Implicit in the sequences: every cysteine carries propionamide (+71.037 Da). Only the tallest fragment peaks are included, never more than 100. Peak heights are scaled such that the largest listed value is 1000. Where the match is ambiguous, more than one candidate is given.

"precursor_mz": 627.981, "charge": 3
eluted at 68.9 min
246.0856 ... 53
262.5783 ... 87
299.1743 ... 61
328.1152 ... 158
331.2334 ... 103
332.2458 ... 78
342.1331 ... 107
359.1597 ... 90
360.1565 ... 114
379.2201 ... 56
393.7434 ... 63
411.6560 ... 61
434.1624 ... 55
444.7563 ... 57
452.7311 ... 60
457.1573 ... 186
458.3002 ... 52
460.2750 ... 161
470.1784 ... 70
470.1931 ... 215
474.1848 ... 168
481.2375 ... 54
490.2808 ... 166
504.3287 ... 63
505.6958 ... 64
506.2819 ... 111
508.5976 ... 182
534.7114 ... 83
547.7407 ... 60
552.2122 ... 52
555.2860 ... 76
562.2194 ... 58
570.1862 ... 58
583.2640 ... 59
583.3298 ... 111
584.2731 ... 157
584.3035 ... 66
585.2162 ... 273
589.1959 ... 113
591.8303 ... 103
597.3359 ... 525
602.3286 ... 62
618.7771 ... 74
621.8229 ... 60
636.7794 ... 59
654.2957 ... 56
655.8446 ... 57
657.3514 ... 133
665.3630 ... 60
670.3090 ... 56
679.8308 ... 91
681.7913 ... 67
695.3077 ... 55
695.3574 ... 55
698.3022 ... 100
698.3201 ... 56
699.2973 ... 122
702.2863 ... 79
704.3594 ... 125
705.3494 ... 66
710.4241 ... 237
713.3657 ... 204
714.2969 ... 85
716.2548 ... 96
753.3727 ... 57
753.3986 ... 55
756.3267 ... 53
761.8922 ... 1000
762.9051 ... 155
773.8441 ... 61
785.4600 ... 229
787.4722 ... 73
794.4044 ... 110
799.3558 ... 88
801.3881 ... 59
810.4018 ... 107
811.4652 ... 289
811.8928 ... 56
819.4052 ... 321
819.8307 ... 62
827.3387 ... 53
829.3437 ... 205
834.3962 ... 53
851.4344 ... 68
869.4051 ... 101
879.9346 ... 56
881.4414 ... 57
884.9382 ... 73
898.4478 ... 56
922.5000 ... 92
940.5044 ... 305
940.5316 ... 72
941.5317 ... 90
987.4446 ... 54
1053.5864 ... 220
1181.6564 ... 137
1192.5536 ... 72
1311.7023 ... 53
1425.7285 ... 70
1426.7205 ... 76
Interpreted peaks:
ion	m/z
y(5)(2+)	299.1743
DPD internal	328.1152
y(3)	331.2334
b(3)	360.1565
DPDE internal	457.1573
y(4)	460.2750
ETLH internal	481.2375
y(5)	597.3359
y(11)(2+)	655.8446
y(12)-H2O(2+)	704.3594
y(6)	710.4241
y(12)(2+)	713.3657
y(13)-NH3(2+)	753.3727
y(13)(2+)	761.8922
y(14)-H2O(2+)	810.4018
y(7)	811.4652
y(14)(2+)	819.4052
b(7)	829.3437
y(15)(2+)	884.9382
y(8)-H2O	922.5000
y(8)	940.5044
y(9)	1053.5864
y(10)	1181.6564
y(12)	1425.7285
y(12) iso1	1426.7205
Match: IMDPDEQLETLHEALK
Confidence: 99%
Modified residues: none; Calculated monoisotopic mass: 1880.9190 Da; Intensity explained: 44%; Bond coverage: 13 of 15; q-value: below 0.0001; Residues the ladder does not order: A14-K16

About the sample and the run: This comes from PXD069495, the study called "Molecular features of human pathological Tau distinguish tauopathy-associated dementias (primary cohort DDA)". Sampled organism(s): Homo sapiens. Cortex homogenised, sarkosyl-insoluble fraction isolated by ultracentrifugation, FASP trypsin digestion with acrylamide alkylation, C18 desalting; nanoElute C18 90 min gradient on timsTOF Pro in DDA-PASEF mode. Recorded for this sample: material: cerebral cortex; clinical group: chronic traumatic encephalopathy; extract: sarkosyl-insoluble fraction. The proteins had been digested by trypsin. Measurements were performed with timsTOF Pro as the instrument.